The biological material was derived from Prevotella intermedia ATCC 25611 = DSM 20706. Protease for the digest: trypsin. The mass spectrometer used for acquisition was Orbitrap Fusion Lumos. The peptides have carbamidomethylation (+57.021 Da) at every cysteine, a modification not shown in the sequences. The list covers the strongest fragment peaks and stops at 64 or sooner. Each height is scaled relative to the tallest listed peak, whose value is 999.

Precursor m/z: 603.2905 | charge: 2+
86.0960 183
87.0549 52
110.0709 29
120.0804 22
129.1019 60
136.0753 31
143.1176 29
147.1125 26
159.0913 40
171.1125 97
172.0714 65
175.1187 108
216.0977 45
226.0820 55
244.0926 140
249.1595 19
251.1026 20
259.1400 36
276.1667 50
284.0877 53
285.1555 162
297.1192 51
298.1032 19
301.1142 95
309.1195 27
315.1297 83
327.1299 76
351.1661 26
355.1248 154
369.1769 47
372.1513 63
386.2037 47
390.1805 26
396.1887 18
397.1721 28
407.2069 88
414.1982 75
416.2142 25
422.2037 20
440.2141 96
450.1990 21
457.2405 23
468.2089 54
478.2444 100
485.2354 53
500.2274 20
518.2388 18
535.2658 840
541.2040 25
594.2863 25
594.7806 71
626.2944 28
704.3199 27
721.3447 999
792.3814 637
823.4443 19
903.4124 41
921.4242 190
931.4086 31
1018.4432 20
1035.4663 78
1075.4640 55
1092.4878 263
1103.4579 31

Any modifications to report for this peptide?
No reportable modification.

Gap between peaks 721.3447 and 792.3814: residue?
A residue mass of 71.0371, that of alanine (A), matches the observed gap of 71.0367.

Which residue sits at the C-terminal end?
R, that is, arginine.

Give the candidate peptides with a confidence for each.
LGNEAWGAMTR
Match confidence: secure, 99%

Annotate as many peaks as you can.
- immonium L/I, 86.0960
- immonium N, 87.0549
- a2, 143.1176
- immonium W, 159.0913
- b2, 171.1125
- internal GN, 172.0714
- y1, 175.1187
- internal NE-CO, 216.0977
- internal NE-H2O, 226.0820
- internal NE, 244.0926
- y2-NH3, 259.1400
- y2, 276.1667
- b3, 285.1555
- internal NEA-H2O, 297.1192
- internal GNE, 301.1142
- internal NEA, 315.1297
- internal GNEA, 372.1513
- a4, 386.2037
- y3-NH3, 390.1805
- b4-H2O, 396.1887
- b4-NH3, 397.1721
- y3, 407.2069
- b4, 414.1982
- a5, 457.2405
- b5-NH3, 468.2089
- y4, 478.2444
- b5, 485.2354
- y9++, 518.2388
- y5, 535.2658
- parent-H2O++, 594.2863
- parent-NH3++, 594.7806
- y6-NH3, 704.3199
- y6, 721.3447
- y7, 792.3814
- y8-H2O, 903.4124
- y8, 921.4242
- y9-NH3, 1018.4432
- y9, 1035.4663
- y10-NH3, 1075.4640
- y10, 1092.4878

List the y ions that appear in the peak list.
y1, y2, y3, y4, y5, y6, y7, y8, y9 and y10.

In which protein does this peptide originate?
ATPase (CTM62_07185, A0A2D3L7F9), residues 173 to 183 (shared; other genes: 8).